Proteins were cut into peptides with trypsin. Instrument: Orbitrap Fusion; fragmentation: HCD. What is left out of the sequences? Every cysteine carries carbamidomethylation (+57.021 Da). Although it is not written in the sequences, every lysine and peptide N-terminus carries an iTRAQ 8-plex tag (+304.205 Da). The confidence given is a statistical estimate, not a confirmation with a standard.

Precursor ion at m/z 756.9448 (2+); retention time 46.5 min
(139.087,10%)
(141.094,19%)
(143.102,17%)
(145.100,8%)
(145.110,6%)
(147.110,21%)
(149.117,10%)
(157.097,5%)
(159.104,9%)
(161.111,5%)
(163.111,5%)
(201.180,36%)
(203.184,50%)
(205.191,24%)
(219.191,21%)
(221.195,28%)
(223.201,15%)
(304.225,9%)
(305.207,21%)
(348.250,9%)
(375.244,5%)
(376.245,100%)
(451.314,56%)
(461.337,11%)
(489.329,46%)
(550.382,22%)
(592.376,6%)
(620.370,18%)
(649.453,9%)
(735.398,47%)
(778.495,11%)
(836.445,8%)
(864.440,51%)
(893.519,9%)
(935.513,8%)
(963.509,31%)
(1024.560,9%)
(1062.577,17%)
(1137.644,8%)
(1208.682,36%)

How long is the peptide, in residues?
8 residues long.

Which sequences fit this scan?
ALMDEVVK
Confidence in the match: 0.99

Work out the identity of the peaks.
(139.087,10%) [unknown]
(141.094,19%) [unknown]
(143.102,17%) [unknown]
(145.100,8%) [unknown]
(145.110,6%) [unknown]
(147.110,21%) [unknown]
(149.117,10%) [unknown]
(157.097,5%) [unknown]
(159.104,9%) [unknown]
(161.111,5%) [unknown]
(163.111,5%) [unknown]
(201.180,36%) [unknown]
(203.184,50%) [unknown]
(205.191,24%) [unknown]
(219.191,21%) [unknown]
(221.195,28%) [unknown]
(223.201,15%) [unknown]
(304.225,9%) [unknown]
(305.207,21%) [unknown]
(348.250,9%) [a1]
(375.244,5%) [unknown]
(376.245,100%) [b1]
(451.314,56%) [y1]
(461.337,11%) [a2]
(489.329,46%) [b2]
(550.382,22%) [y2]
(592.376,6%) [a3]
(620.370,18%) [b3]
(649.453,9%) [y3]
(735.398,47%) [b4]
(778.495,11%) [y4]
(836.445,8%) [a5]
(864.440,51%) [b5]
(893.519,9%) [y5]
(935.513,8%) [a6]
(963.509,31%) [b6]
(1024.560,9%) [y6]
(1062.577,17%) [b7]
(1137.644,8%) [y7]
(1208.682,36%) [unknown]

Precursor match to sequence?
Theoretical m/z 756.9494; mass error -6.1 ppm.